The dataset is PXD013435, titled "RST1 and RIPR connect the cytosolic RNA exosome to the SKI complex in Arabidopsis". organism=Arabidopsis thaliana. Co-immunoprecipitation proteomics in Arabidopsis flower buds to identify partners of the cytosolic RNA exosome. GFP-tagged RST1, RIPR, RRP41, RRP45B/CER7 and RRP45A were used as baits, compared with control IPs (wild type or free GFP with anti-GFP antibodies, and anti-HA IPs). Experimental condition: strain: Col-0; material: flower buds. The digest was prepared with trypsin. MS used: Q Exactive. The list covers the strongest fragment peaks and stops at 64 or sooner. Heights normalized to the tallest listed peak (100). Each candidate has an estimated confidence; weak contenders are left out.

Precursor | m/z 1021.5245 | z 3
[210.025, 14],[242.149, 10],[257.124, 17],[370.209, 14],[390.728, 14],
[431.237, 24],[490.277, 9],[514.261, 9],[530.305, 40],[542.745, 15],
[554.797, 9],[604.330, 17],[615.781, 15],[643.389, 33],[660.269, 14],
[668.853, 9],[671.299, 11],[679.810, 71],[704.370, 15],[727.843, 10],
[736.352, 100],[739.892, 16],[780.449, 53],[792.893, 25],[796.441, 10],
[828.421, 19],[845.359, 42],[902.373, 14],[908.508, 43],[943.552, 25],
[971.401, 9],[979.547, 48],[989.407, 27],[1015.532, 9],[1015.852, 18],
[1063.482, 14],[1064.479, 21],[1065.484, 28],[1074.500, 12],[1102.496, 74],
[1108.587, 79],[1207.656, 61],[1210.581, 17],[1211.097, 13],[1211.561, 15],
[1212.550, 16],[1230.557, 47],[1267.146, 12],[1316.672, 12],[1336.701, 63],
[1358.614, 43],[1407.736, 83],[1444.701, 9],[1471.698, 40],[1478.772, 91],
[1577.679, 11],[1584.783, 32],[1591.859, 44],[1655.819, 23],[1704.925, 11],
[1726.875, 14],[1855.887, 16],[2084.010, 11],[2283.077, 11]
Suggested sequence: [Acetyl]-MESNRGQGSIQQLLAAEVEAQHIVNAAR
Confidence: firm
Modifications: acetylation on the N-terminus
Precursor error: +5.0 ppm
Share of listed intensity explained: 86%
Bond coverage: 18 of 27
Precursor neutral mass: 3061.552 Da
Stretches of unproven order: M1-Q7, N25-R28
Peaks accounted for: y4+ 431.237; y5+ 530.305; y6+ 643.389; y7+ 780.449; y7++ 390.728; y8+ 908.508; y9+ 979.547; y9++ 490.277; y10+ 1108.587; y10++ 554.797; y11+ 1207.656; y11++ 604.330; y12+ 1336.701; y12++ 668.853; y13+ 1407.736; y13++ 704.370; y14+ 1478.772; y14++ 739.892; y15+ 1591.859; b7+ 845.359; b8+ 902.373; b9+ 989.407; b10+ 1102.496; b11+ 1230.557; b11++ 615.781; b12+ 1358.614; b12++ 679.810; b13+ 1471.698; b13++ 736.352; b14+ 1584.783; b14++ 792.893; b15+ 1655.819; b15++ 828.421; b17+ 1855.887; b19+ 2084.010; b22++ 1210.581; b24++ 1316.672; b9-H2O+ 971.401; b10-H2O++ 542.745; b11-H2O+ 1212.550; b12-NH3++ 671.299; b13-NH3++ 727.843; a10+ 1074.500; precursor-NH3+++ 1015.852; int IQ 242.149; int QQ 257.124; int IQQ 370.209